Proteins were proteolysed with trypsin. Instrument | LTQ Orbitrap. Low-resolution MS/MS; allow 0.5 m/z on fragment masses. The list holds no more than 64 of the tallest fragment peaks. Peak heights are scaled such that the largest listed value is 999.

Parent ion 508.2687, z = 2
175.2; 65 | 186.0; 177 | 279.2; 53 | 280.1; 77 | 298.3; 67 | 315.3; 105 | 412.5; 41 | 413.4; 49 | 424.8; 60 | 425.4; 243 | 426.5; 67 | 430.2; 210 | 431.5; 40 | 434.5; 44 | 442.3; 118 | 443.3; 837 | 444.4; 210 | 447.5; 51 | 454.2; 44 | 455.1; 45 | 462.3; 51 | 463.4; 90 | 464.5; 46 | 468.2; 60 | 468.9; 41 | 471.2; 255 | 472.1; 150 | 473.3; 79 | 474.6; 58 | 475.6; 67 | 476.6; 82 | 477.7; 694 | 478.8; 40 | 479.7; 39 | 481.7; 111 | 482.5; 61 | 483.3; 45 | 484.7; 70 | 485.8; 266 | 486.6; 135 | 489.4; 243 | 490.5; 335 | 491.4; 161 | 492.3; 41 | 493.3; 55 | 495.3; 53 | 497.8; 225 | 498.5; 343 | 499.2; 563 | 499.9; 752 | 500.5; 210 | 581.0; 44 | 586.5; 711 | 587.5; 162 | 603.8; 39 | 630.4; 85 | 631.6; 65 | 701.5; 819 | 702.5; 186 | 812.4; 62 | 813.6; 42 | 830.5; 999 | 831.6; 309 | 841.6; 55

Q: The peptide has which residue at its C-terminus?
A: Arginine [R].

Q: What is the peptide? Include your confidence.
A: [+57.0215]-KEDSPNLR [0.85]

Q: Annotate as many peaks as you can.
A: 175.2 (y1); 586.5 (y5); 701.5 (y6); 830.5 (y7); 186.0 (b1); 315.3 (b2); 430.2 (b3); 841.6 (b7); 812.4 (y7-H2O); 298.3 (b2-NH3); 587.5 (y5 M+1); 702.5 (y6 M+1); 831.6 (y7 M+1)

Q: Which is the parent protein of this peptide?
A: Glutathione S-transferase omega-1 (Gsto1, O09131), residues 136 to 143.

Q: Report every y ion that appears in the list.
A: y1, y5, y6 and y7.